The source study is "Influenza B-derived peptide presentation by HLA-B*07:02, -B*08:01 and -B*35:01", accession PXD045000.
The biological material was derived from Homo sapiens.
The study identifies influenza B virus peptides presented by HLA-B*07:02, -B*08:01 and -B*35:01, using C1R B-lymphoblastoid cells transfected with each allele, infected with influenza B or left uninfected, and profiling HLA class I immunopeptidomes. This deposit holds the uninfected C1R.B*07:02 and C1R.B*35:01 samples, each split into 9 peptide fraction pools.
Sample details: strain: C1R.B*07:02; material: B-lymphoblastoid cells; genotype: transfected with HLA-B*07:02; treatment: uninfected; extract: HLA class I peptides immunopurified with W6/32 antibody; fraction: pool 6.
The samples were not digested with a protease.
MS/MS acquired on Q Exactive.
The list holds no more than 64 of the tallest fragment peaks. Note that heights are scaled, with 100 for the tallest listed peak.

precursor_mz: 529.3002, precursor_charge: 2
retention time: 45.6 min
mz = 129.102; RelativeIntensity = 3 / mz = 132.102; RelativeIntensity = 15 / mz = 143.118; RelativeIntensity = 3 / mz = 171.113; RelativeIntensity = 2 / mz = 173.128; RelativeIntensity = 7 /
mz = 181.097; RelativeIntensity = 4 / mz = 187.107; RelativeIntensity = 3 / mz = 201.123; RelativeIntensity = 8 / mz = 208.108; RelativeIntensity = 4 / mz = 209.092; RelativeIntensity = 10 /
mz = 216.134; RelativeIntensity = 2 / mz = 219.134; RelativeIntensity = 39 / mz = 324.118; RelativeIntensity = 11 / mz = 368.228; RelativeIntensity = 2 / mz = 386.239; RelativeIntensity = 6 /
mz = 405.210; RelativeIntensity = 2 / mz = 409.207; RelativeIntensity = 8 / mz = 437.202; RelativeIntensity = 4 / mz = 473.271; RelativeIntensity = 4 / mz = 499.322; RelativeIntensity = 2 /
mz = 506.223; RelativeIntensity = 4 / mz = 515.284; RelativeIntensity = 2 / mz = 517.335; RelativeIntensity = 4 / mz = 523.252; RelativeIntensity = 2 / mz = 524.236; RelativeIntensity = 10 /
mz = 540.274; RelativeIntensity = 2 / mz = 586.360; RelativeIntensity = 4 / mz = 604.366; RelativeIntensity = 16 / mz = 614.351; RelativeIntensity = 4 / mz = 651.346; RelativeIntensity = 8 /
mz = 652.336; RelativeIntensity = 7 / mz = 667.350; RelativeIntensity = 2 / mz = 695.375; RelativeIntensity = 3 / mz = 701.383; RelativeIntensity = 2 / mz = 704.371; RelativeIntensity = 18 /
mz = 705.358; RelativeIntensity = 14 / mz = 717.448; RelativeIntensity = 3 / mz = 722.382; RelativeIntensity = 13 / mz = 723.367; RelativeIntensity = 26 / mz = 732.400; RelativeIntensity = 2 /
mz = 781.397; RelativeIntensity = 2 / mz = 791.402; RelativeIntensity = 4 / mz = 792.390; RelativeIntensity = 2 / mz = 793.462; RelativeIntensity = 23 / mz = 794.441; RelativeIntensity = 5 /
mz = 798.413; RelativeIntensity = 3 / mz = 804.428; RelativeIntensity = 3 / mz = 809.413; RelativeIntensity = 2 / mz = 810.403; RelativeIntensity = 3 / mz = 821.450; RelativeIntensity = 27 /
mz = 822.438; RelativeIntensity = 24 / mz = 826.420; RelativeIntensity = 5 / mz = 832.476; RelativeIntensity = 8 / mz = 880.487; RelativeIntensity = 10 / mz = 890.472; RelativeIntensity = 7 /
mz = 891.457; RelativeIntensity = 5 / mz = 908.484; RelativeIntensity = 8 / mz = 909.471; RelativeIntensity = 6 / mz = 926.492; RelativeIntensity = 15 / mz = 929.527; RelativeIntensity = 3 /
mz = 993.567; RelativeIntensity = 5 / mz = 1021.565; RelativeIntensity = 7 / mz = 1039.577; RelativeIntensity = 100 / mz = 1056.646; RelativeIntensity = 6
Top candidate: QPDLSKAVSL
Chance of being right: 99%
Other possibilities: -
PTMs: none
Formula: C46H80N12O16
Calculated mass: 1056.5815 Da
Precursor error: +4.1 ppm
Bond coverage: 7 of 9
From protein: Glucocorticoid receptor (NR3C1, P04150)
Location: 75-84
Species: Homo sapiens
Measured neutral mass: 1056.586 Da
Residues whose order the peaks leave open: K6-V8
Marked peaks:
| m/z | ion |
|---|---|
| 132.102 | y1 |
| 219.134 | y2 |
| 517.335 | y5 |
| 604.366 | y6 |
| 717.448 | y7 |
| 832.476 | y8 |
| 929.527 | y9 |
| 926.492 | b9 |
| 201.123 | y2-H2O |
| 499.322 | y5-H2O |
| 586.360 | y6-H2O |
| 208.108 | b2-H2O |
| 209.092 | b2-NH3 |
| 324.118 | b3-NH3 |
| 437.202 | b4-NH3 |
| 523.252 | b5-H2O |
| 524.236 | b5-NH3 |
| 651.346 | b6-H2O |
| 652.336 | b6-NH3 |
| 722.382 | b7-H2O |
| 723.367 | b7-NH3 |
| 821.450 | b8-H2O |
| 822.438 | b8-NH3 |
| 908.484 | b9-H2O |
| 909.471 | b9-NH3 |
| 143.118 | internal-AV-CO |
| 171.113 | internal-AV |
| 187.107 | internal-VS |
| 216.134 | internal-SK |
| 386.239 | internal-SKAV |